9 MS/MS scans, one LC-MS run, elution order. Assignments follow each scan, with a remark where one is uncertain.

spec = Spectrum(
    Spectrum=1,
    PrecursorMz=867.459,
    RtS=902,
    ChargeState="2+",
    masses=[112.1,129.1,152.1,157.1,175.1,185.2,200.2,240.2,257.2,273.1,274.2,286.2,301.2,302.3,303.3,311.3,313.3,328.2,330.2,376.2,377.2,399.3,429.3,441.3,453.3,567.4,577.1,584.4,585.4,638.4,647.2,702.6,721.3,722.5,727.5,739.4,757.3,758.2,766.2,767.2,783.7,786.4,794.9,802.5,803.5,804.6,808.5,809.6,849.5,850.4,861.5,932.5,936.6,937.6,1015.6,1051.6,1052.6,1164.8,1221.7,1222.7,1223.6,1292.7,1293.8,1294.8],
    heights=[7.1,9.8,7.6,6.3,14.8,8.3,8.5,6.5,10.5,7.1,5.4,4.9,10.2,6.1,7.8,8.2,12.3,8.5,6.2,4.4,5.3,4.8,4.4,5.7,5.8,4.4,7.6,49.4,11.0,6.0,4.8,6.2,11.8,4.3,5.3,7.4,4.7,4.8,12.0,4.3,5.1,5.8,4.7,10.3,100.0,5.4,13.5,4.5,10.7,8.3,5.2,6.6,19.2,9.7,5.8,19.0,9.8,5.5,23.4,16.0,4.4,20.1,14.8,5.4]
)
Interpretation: LAQQAGIDQSHPALQR as its M+1 isotope
Confidence in the match: highly likely
Share of listed intensity explained: 44%
Order not shown by the fragments: L1-A2, P12-L14
Fragment ions: 175.1 [y1] | 185.2 [b2] | 286.2 [y2-NH3] | 303.3 [y2] | 313.3 [b3] | 399.3 [y3-NH3] | 441.3 [b4] | 567.4 [y5-NH3] | 584.4 [y5] | 585.4 [y5 13C] | 721.3 [y6] | 722.5 [y6 13C] | 808.5 [y7] | 809.6 [y7 13C] | 936.6 [y8] | 937.6 [y8 13C] | 1051.6 [y9] | 1052.6 [y9 13C] | 1164.8 [y10] | 1221.7 [y11] | 1222.7 [y11 13C] | 1292.7 [y12] | 1293.8 [y12 13C]

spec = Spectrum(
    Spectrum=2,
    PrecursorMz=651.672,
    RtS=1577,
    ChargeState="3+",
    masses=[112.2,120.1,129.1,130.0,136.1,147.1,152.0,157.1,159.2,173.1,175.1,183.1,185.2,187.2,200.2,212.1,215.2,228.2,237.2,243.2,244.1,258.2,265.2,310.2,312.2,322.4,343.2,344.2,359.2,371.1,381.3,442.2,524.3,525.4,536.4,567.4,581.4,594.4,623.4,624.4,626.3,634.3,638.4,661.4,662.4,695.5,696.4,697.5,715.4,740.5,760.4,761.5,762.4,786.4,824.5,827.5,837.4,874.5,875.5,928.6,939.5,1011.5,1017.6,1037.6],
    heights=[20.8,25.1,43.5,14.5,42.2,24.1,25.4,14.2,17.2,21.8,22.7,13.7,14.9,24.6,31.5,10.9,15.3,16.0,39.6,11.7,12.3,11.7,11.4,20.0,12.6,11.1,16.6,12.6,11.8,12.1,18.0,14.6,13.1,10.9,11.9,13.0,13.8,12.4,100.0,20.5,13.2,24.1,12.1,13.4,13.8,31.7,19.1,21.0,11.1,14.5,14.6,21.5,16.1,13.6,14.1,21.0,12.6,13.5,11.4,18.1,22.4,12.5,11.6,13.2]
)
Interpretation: no confident match

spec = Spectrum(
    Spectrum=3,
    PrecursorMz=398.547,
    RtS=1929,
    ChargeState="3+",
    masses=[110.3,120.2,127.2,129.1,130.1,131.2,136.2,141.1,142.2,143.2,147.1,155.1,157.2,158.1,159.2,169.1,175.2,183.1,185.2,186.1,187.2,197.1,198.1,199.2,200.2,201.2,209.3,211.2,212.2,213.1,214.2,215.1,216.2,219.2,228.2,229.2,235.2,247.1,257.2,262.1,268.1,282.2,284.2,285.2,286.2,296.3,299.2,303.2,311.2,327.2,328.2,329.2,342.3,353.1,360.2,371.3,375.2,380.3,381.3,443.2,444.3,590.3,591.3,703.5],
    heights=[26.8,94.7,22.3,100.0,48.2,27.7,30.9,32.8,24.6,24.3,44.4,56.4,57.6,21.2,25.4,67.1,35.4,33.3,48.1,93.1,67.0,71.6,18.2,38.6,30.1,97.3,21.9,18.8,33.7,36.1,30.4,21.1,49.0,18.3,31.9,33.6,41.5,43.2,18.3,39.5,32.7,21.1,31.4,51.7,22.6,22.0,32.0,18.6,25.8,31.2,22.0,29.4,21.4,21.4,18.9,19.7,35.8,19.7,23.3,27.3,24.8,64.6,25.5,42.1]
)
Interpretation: MMDLISKIDK
Confidence in the match: more likely than not
Fragment ions: 129.1 [y1-H2O] | 147.1 [y1] | 235.2 [a2 or y6³⁺] | 262.1 [y2] | 375.2 [y3] | 590.3 [y5] | 591.3 [y5 13C] | 703.5 [y6]

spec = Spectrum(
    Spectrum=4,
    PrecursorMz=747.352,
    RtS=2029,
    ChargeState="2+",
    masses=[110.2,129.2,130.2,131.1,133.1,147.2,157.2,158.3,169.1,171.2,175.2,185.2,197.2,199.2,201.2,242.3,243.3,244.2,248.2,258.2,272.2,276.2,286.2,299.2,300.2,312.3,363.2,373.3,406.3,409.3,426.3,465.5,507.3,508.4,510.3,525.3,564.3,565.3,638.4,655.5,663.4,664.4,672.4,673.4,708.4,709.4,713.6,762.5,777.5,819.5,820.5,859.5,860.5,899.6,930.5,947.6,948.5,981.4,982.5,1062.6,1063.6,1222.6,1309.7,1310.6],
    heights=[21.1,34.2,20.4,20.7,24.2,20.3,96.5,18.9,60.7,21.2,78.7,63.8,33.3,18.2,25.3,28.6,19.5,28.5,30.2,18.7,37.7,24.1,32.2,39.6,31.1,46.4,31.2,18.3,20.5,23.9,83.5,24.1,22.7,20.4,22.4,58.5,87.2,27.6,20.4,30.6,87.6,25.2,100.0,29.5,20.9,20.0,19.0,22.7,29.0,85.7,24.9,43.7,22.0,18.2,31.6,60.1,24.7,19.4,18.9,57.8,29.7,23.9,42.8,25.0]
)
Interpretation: no confident match

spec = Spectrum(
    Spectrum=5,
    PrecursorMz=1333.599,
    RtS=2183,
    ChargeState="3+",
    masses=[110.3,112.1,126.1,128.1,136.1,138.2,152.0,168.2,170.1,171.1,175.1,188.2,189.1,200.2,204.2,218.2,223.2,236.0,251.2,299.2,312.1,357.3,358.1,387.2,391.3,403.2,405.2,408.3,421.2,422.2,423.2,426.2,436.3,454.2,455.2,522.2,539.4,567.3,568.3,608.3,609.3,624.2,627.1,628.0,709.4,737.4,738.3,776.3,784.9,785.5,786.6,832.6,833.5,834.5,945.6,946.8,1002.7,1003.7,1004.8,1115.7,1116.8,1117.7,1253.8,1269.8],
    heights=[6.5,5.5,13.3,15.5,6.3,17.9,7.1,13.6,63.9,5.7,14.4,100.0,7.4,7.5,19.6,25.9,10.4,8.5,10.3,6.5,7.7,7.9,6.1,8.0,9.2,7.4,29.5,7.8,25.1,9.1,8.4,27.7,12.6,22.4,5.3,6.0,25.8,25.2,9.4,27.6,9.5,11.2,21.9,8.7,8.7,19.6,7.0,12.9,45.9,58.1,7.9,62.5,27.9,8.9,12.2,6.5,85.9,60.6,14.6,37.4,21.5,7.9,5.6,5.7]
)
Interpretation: unknown

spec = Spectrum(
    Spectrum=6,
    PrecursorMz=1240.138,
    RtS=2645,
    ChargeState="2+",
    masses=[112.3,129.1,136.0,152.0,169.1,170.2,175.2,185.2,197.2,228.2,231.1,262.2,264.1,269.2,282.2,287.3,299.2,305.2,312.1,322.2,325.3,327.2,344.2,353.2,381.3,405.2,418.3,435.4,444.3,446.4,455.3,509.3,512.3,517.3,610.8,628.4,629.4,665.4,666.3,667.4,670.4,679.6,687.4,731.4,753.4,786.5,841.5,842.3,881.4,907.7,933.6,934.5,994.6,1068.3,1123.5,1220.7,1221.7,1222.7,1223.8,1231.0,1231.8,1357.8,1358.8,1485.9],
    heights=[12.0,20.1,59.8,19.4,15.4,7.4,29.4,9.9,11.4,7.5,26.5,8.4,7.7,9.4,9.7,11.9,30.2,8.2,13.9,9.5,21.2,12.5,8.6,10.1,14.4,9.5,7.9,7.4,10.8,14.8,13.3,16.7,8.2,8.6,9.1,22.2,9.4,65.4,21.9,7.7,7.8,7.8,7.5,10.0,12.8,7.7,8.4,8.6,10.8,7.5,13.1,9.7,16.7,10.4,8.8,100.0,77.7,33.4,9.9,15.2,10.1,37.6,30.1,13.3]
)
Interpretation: unassigned

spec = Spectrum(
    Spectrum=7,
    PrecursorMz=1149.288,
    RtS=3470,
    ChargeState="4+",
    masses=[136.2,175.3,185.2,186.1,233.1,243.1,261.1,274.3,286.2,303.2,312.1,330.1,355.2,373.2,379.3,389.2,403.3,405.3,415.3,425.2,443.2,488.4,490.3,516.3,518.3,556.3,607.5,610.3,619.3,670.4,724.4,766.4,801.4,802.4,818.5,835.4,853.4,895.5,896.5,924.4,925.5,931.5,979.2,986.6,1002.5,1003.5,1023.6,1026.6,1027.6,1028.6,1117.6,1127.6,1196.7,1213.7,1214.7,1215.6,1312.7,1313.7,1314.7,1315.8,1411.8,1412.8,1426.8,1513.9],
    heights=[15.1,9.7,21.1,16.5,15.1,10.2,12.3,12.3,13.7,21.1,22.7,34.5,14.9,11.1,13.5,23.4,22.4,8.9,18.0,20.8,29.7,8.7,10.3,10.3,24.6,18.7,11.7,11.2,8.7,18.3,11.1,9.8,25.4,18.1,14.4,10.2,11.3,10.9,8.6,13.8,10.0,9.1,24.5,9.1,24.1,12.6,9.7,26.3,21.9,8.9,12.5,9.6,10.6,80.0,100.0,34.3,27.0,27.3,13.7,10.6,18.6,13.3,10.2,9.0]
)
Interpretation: unidentified

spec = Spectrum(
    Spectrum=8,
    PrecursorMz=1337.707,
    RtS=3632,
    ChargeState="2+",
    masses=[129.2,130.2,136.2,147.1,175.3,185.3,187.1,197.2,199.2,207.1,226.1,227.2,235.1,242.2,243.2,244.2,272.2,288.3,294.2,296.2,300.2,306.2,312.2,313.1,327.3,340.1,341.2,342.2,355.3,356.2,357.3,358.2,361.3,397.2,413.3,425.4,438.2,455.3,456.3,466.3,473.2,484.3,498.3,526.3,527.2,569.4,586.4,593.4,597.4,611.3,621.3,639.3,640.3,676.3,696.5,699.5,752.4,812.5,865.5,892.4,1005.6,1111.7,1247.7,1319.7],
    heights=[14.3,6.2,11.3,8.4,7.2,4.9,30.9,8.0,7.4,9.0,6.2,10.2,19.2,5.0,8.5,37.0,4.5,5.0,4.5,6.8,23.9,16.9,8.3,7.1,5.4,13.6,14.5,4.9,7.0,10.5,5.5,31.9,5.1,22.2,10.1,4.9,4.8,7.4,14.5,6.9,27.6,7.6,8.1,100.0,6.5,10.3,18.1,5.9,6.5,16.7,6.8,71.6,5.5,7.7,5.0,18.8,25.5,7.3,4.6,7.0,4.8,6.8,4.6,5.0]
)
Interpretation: not identified

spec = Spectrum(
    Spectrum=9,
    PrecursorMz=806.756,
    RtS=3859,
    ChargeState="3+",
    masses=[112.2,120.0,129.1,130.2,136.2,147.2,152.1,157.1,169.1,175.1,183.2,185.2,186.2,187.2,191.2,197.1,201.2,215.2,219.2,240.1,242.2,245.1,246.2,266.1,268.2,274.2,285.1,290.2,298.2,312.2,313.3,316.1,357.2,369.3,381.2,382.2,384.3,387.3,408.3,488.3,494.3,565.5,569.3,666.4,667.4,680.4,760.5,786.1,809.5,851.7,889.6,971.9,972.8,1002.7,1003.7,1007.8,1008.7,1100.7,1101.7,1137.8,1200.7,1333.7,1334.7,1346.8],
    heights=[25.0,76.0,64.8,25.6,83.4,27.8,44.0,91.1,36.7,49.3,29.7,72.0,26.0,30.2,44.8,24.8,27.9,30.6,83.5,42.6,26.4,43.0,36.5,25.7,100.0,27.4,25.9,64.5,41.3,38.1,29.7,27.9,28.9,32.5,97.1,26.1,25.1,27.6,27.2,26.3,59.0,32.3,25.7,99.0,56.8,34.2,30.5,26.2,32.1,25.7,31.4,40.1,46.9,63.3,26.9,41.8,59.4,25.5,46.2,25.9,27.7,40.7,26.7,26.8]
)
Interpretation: none found

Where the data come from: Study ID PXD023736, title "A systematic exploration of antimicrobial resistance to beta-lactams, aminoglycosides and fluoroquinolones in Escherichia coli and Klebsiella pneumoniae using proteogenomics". Species: Escherichia coli. Overnight Mueller-Hinton II broth cultures pelleted; lysis in deoxycholate buffer with heat and sonication, reduction, alkylation, acetone precipitation, trypsin digestion; nano-LC C18 90-min gradient, Orbitrap Fusion Lumos DDA, HCD with ion trap MS/MS. Experimental condition: material: cell pellet; medium: Mueller-Hinton II broth; time: overnight culture. Proteolytic enzyme: trypsin. Data were collected with HCD fragmentation on Orbitrap Fusion Lumos. The fragment scans are low resolution (about ±0.5 m/z).